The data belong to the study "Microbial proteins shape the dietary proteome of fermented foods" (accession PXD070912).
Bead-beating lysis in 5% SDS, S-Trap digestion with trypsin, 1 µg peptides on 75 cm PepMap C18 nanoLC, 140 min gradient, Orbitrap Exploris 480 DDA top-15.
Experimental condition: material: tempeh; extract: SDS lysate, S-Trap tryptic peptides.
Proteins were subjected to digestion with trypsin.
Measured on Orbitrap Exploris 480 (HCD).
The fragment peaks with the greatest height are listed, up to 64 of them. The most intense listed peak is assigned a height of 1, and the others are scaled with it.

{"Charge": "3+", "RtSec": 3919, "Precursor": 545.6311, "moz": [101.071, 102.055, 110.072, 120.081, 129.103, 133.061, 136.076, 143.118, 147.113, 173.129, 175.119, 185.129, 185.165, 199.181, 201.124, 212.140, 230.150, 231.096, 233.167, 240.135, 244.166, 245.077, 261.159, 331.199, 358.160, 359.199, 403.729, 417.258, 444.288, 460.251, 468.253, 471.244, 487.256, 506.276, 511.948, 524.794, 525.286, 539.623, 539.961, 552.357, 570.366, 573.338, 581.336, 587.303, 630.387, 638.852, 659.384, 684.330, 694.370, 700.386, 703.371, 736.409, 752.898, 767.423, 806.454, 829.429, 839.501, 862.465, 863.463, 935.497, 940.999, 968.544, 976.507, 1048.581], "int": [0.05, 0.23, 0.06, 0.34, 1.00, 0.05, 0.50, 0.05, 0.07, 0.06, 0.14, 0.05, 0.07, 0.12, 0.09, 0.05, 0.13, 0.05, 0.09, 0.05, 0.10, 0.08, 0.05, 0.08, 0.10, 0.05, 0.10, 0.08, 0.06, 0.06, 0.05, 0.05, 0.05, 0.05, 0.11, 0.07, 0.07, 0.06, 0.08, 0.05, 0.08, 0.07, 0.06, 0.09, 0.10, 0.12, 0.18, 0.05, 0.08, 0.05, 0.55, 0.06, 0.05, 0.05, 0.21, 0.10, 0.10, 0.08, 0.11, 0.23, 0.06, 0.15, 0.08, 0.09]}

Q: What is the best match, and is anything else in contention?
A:
#1 TKEDIIEFIEKNR | very high

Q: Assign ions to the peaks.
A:
  102.055 imm E
  120.081 imm F
  175.119 y1
  212.140 b2-H2O
  230.150 b2
  233.167 internal-FI-CO
  245.077 internal-ED
  261.159 internal-FI
  331.199 a3
  358.160 internal-EDI
  359.199 b3
  403.729 y6 2+
  417.258 y3
  468.253 y7 2+
  471.244 internal-EDII
  511.948 y12 3+
  524.794 y8 2+
  539.623 prec-H2O 3+
  539.961 prec-NH3 3+
  581.336 y9 2+
  587.303 b5
  638.852 y10 2+
  659.384 y5
  694.370 y11-H2O 2+
  700.386 b6
  703.371 y11 2+
  767.423 y12 2+
  806.454 y6
  829.429 b7
  935.497 y7
  976.507 b8
  1048.581 y8